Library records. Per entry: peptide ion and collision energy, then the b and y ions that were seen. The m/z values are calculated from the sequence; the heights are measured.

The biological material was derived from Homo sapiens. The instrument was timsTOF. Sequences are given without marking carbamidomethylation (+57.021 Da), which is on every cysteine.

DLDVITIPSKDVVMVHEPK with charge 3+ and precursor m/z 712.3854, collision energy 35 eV
229.118 <30> b2
244.166 <35> y2
344.145 <50> b3
373.208 <24> y3
443.214 <22> b4
469.760 <34> y8++
510.267 <44> y4
541.808 <29> b10++
556.298 <17> b5
591.321 <28> y10++
599.322 <28> b11++
609.336 <10> y5
657.345 <14> b6
683.363 <100> y12++
739.905 <33> y13++
740.376 <19> y6
770.429 <11> b7
790.429 <33> y14++
839.444 <23> y7
846.971 <43> y15++
896.505 <27> y16++
938.513 <27> y8
954.019 <60> y17++
954.514 <35> b9
1053.540 <12> y9
1082.609 <23> b10
1197.636 <13> b11
1268.667 <23> y11
1296.705 <21> b12
1365.719 <23> y12

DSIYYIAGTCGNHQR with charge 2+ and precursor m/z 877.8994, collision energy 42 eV
303.178 <100> y2
316.150 <26> b3
479.214 <52> b4
611.301 <35> y5
642.277 <39> b5
929.401 <26> y8
1000.438 <75> y9
1113.522 <44> y10
1276.585 <59> y11

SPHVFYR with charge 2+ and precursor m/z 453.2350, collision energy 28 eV
322.151 <18> b3
338.182 <7> y2
421.219 <13> b4
485.251 <45> y3
568.288 <16> b5
584.319 <100> y4
721.378 <26> y5
731.351 <9> b6
818.431 <6> y6

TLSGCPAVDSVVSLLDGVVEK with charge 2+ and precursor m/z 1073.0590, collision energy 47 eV
519.223 <100> b5
531.314 <17> y5
687.313 <20> b7
759.425 <28> y7
786.381 <47> b8
872.509 <25> y8
959.541 <79> y9
1058.609 <19> y10
1087.509 <42> b11
1157.678 <64> y11
1186.577 <34> b12
1359.737 <54> y13
1626.895 <13> y16

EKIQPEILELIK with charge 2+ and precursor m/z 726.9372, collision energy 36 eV
258.145 <18> b2
371.229 <64> b3
499.287 <35> b4
502.324 <24> y4
615.408 <18> y5
725.383 <36> b6
728.492 <32> y6
838.467 <24> b7
857.534 <16> y7
951.551 <24> b8
954.587 <100> y8
1080.594 <10> b9
1082.646 <12> y9
1193.678 <15> b10
1195.730 <45> y10
1306.762 <14> b11

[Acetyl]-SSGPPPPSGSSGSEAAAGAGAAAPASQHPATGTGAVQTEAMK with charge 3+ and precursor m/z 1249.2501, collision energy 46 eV
468.209 <100> b5
707.339 <31> y6
749.346 <27> b8
893.400 <35> b10
941.460 <38> y19++
976.978 <29> y20++
1012.497 <42> y21++
1140.556 <37> y25++
1176.074 <38> y26++
1241.565 <31> b29++
1247.111 <22> y28++
1253.528 <13> b14
1395.602 <31> b16
1470.671 <11> b35++
1639.771 <19> y37++

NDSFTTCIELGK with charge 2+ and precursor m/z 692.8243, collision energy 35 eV
230.077 <70> b2
317.109 <49> b3
317.218 <57> y3
446.261 <56> y4
464.178 <31> b4
559.345 <52> y5
565.225 <50> b5
666.273 <57> b6
719.376 <100> y6
820.423 <80> y7
921.471 <76> y8
939.388 <29> b8
1068.430 <24> b9
1068.539 <48> y9
1155.571 <76> y10
1270.598 <30> y11

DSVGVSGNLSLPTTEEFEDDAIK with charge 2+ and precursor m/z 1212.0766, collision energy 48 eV
359.156 <36> b4
446.261 <44> y4
458.225 <48> b5
690.330 <45> y6
716.321 <58> b8
829.405 <51> b9
1029.521 <36> b11
1297.579 <100> y11
1394.632 <39> y12